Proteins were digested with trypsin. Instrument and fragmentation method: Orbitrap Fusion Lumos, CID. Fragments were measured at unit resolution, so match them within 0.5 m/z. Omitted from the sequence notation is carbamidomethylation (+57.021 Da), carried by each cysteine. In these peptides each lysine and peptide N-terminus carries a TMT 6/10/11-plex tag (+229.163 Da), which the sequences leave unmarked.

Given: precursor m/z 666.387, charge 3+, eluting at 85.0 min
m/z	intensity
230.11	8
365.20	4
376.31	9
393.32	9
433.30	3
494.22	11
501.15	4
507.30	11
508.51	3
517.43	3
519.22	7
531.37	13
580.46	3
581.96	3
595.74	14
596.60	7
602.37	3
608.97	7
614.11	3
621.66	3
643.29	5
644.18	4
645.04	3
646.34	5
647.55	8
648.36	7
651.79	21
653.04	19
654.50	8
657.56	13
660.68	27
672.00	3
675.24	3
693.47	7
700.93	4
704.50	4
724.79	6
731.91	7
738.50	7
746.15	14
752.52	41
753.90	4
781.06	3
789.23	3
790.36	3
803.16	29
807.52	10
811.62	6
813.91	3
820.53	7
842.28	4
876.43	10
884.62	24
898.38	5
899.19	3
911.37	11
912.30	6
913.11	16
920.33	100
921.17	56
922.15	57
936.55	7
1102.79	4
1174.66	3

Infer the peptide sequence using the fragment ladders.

Precursor m/z = 666.387, charge = 3+, neutral mass = 1996.139 Da.

Reading the y ions from the C-terminus, with water plus a proton (19.018) as the start:
y1 376.31: +357.29 = K(+229.16)
y2 507.30: +130.99 = M
y3 693.47: +186.17 = W
y4 807.52: +114.05 = N
y5 936.55: +129.03 = E
Beyond the last y ion, up to the whole peptide (MH+): 1060.60 = a gap, left open

b series (read from the N-terminus; start 1.007, a proton):
b1 393.32: +392.31 = Y with the terminal +229.16
b2 494.22: +100.90 = T
b4 704.50: +210.28 = a gap that may be L/I + P (this step gives no order)

Joining the ladders at b 704.50 and y 936.55: 357.10 = K(+229.16)

These singly charged ions give only part of the sequence: YT{210.28}KENWMK.

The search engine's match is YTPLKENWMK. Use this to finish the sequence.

210.28: PL, 210.137 by calculation
Calculated mass 1996.142 Da; observed 1996.139 Da.

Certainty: confident, 99%
Ion assignments:
* 365.20 = a1
* 376.31 = y1
* 393.32 = b1
* 494.22 = b2
* 507.30 = y2
* 531.37 = b5++
* 595.74 = b6++
* 647.55 = y6++
* 660.68 = prec-H2O+++
* 693.47 = y3
* 704.50 = b4
* 746.15 = b8++
* 752.52 = y8++
* 803.16 = y9++
* 807.52 = y4
* 811.62 = b9++
* 936.55 = y5